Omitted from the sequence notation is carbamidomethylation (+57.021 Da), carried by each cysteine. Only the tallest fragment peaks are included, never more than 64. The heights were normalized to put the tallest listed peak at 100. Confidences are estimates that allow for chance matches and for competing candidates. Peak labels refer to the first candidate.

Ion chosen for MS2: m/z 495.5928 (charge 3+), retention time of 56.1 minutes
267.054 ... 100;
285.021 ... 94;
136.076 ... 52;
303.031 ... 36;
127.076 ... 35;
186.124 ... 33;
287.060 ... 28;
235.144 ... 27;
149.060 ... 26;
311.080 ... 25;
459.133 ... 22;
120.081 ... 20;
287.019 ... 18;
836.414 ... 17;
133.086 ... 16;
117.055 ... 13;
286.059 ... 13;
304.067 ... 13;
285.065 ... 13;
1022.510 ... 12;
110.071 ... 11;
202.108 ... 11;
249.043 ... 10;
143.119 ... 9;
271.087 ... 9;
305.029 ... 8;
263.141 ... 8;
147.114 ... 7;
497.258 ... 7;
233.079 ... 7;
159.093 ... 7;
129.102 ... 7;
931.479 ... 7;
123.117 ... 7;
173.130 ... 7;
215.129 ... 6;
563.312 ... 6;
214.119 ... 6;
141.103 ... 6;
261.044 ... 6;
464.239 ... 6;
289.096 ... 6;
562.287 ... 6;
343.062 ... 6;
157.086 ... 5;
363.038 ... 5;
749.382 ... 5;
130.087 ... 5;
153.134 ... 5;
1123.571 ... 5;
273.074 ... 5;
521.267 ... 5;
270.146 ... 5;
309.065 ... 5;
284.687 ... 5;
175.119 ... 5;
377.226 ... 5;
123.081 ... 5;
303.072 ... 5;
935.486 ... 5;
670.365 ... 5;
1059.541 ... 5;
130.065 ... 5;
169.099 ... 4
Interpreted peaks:
* 153.134 = y1
* 377.226 = y3
* 563.312 = y4
* 749.382 = y5
* 836.414 = y6
* 935.486 = y7
* 1022.510 = y8
* 1123.571 = y9
* 562.287 = y9^2
* 263.141 = b2
* 235.144 = a2
* 110.071 = imm H
* 136.076 = imm Y
* 159.093 = imm W
Best candidate: YVVTSVSWWSHK[+6.0201]
Confidence: 0.98
PTMs: a heavy SILAC label on K12
Formula: C65[13C]6H99N17O18
Intensity explained: 19%
Bond coverage: 9 of 11
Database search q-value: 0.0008
Organism: Mus musculus
Measured neutral mass: 1483.757 Da
Stretches of unproven order: Y1-V2, S10-H11

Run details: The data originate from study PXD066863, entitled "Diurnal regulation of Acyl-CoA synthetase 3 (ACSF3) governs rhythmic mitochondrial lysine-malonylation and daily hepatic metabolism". Taxonomy: Mus musculus. Recorded for this sample: material: liver; genotype: Acsf3 knockdown (sh-Acsf3); time: 21 hour; extract: anti-malonyl-lysine antibody enrichment; spike-in: heavy SILAC liver reference mix. Digest: trypsin. The spectra come from Orbitrap Exploris 480, and fragmentation was by HCD.